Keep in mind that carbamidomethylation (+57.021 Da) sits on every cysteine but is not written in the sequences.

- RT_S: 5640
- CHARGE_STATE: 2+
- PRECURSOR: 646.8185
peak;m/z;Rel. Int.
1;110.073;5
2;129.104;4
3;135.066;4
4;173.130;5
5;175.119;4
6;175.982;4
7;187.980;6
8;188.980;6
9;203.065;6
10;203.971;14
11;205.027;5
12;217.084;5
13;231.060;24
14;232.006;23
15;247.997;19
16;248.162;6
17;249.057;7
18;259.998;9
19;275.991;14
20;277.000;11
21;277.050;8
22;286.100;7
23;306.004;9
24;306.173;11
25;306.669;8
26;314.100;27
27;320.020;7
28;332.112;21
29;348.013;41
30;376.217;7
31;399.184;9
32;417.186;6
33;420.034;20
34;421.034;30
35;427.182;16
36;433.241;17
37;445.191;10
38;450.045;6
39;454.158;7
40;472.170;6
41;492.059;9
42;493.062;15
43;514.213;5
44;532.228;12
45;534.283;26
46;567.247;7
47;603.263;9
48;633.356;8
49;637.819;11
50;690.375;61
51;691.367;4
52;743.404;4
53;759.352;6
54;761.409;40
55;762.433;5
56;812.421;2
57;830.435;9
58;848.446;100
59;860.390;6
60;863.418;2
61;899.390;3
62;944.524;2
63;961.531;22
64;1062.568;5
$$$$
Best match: DDTLSAGVTGGATK
Estimated confidence: high, 99%
Not ruled out: -
Molecular formula: C52H89N15O23; Monoisotopic mass: 1291.6256 Da; Mass error: -2.4 ppm; Matched intensity: 56%; Backbone bonds with an ion: 10 of 13; Precursor neutral mass: 1291.622 Da; Order not fixed by the main ion series: G11-A12, T13-K14
Peak labels: 203.065 -> a2, 231.060 -> b2, 248.162 -> y2, 314.100 -> b3-H2O, 332.112 -> b3, 376.217 -> y4, 427.182 -> b4-H2O, 433.241 -> y5, 445.191 -> b4, 514.213 -> b5-H2O, 532.228 -> b5, 534.283 -> y6, 603.263 -> b6, 633.356 -> y7, 637.819 -> precursor-H2O^2+, 690.375 -> y8, 743.404 -> y9-H2O, 759.352 -> b8, 761.409 -> y9, 830.435 -> y10-H2O, 848.446 -> y10, 860.390 -> b9, 961.531 -> y11, 1062.568 -> y12

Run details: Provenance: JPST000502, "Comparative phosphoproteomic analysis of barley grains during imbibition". Experimental condition: organism: Hordeum vulgare; strain: Golden Promise; material: embryo; extract: phosphopeptide enrichment (HAMMOC, titania). The proteins had been digested by trypsin. MS instrument: TripleTOF 5600.